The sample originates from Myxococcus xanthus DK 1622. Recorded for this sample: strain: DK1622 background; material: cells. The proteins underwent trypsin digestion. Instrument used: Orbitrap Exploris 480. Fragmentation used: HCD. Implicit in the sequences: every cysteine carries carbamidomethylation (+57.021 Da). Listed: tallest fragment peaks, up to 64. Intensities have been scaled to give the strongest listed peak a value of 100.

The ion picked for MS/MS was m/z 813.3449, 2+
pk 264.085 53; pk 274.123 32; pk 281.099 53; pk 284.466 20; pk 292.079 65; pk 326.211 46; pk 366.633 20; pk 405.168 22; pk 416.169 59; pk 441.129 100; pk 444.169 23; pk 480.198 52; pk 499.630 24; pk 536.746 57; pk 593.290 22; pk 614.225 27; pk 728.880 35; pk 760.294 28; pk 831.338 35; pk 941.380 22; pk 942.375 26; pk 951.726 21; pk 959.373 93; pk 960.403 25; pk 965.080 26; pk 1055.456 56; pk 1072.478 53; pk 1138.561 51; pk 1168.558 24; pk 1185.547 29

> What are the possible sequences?
QQMNEEAQLLCMM
Reliability: 99%

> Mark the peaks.
264.085 -> int(CM-28); 274.123 -> int(LC); 281.099 -> y2; 292.079 -> int(CM); 441.129 -> y3; 614.225 -> b5-17; 760.294 -> b6; 831.338 -> b7; 941.380 -> b8-18; 942.375 -> b8-17; 959.373 -> b8; 1055.456 -> b9-17; 1072.478 -> b9; 1185.547 -> b10

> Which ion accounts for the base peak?
The annotation at m/z 441.129 is y3, which stands for the last 3 residues (CMM), charge 1+.